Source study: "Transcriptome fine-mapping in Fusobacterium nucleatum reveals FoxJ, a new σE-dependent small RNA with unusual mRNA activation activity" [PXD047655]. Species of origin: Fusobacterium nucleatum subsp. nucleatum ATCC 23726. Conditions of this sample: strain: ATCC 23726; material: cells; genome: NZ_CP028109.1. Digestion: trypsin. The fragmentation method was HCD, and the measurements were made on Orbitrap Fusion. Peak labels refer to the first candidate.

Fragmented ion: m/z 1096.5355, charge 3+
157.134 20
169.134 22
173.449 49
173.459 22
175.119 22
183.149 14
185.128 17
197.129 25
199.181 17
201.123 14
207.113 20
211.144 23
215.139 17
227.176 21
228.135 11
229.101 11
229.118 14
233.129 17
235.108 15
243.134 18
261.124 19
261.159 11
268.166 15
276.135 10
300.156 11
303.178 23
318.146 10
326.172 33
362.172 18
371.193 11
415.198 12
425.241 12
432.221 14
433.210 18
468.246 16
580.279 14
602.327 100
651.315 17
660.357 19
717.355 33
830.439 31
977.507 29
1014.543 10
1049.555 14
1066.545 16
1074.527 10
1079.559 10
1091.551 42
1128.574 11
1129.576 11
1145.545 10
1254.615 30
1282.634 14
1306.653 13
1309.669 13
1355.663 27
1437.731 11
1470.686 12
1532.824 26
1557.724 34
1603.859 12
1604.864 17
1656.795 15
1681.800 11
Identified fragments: 175.119 -> y1; 183.149 -> a2; 211.144 -> b2; 276.135 -> int(FAG); 300.156 -> int(GLE); 303.178 -> y2; 326.172 -> int(PVE); 362.172 -> int(PYT); 371.193 -> int(LEQ); 415.198 -> y3-NH3; 425.241 -> int(PVEV); 432.221 -> y3; 433.210 -> int(PYTA); 580.279 -> int(PYTAF); 602.327 -> y5; 651.315 -> int(PYTAFA); 717.355 -> y6; 830.439 -> y7; 977.507 -> y8; 1074.527 -> y9-NH3; 1091.551 -> y9; 1254.615 -> y10; 1306.653 -> b12; 1355.663 -> y11; 1470.686 -> y12; 1557.724 -> y13; 1656.795 -> y14
Ranked matches:
- IPYTAFAGKEPMPVEVSDTYNFLDGLEQR	0.99
Modifications: none; Monoisotopic mass: 3286.5856 Da; Bond coverage: 15 of 28; Organism: Fusobacterium nucleatum; Neutral mass: 3286.585 Da; Residues the ladder does not order: I1-P2, Y3-M12, P13-E15, G25-L26